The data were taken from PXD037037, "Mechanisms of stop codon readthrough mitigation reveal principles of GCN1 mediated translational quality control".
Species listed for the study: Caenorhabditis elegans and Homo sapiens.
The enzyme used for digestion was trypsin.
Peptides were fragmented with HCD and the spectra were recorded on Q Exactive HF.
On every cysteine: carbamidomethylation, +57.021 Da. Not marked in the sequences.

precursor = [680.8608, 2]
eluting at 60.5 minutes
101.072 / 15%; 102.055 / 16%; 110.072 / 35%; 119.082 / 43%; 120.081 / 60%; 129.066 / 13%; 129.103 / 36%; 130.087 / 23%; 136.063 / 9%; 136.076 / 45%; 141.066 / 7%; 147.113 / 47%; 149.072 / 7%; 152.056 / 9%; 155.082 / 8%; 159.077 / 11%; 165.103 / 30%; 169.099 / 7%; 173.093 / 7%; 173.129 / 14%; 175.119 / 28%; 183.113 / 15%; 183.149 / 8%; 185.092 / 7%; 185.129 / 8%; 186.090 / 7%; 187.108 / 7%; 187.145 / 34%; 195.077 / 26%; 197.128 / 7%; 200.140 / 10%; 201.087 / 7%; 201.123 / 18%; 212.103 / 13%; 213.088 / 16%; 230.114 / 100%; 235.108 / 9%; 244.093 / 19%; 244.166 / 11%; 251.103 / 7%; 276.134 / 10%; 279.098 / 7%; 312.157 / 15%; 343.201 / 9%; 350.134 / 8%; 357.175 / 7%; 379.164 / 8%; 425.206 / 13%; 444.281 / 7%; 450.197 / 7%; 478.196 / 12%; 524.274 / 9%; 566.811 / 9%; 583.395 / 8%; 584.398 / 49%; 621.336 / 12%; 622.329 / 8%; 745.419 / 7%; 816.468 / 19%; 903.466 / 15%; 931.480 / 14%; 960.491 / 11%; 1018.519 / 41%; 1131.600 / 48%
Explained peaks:
y1: 147.11
y6: 745.42
y7: 816.47
y8: 931.48
y9: 1018.52
y10: 1131.60
b2: 230.11
b3: 343.20
y1-H2O: 129.10
y1-NH3: 130.09
y2-H2O: 200.14
y2-NH3: 201.12
y11-H2O^2: 621.34
b2-H2O: 212.10
b2-NH3: 213.09
immonium Q: 101.07
immonium E: 102.06
Leading candidate: TQLSDAEERLAK, secure, 99%
Mods: none; Molecular formula: C56H97N17O22; Precursor mass error: +5.6 ppm; Share of listed intensity explained: 39%; Backbone bonds with an ion: 6 of 11; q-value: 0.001; Source protein: Myosin-4 (unc-54, P02566); Organism: Caenorhabditis elegans